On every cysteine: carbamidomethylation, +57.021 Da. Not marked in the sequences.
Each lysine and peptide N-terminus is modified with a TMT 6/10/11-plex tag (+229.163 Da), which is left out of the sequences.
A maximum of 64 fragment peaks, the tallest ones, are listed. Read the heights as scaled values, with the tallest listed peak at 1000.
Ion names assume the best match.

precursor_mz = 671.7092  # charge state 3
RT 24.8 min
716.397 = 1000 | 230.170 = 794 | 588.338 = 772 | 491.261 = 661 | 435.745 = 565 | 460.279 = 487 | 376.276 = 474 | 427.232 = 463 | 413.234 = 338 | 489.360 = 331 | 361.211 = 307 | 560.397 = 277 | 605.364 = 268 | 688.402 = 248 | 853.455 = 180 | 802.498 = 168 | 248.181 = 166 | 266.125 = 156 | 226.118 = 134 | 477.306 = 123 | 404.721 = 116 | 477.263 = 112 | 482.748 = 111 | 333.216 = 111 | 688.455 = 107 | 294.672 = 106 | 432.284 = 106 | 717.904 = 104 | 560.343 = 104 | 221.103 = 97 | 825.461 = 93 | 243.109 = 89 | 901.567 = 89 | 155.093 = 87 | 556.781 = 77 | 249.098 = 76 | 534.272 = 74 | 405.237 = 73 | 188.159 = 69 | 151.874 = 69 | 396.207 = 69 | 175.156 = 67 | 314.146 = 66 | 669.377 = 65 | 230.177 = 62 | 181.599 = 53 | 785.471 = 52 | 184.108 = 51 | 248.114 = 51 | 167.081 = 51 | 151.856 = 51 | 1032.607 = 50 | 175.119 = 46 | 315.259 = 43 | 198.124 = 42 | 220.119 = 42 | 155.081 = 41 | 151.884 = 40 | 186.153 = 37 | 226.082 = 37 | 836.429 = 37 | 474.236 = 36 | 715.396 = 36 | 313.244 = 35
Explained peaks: 230.17 whole tag, 243.11 internal NQ, 266.13 internal QH, 314.15 internal NQA, 333.22 a1, 361.21 b1, 376.28 y1, 427.23 b5^2, 432.28 a2, 460.28 b2, 482.75 b6-NH3^2, 489.36 y2, 491.26 b6^2, 556.78 b7^2, 560.34 a3, 560.40 y3, 588.34 b3, 688.40 a4, 688.46 y4, 716.40 b4, 785.47 y5-NH3, 802.50 y5, 825.46 a5, 836.43 b5-NH3, 853.46 b5, 901.57 y6, 1032.61 y7
Proposed peptides:
* MVQQHQMVNQALK, 0.99
Theoretical neutral mass: 2012.1065 Da; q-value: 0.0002; From protein: BolA family member 3 (Bola3, A0ABK0LLV6); Residues: 164-176; Protein's organism: Rattus norvegicus; Neutral mass: 2012.106 Da

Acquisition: The sample is from Rattus norvegicus. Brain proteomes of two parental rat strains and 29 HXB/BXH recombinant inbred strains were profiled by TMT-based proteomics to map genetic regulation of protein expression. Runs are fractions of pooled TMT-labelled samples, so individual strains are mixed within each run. Sample conditions: material: whole brain. Peptides were generated by digestion with trypsin. The spectra come from Orbitrap Fusion, and fragmentation was by HCD.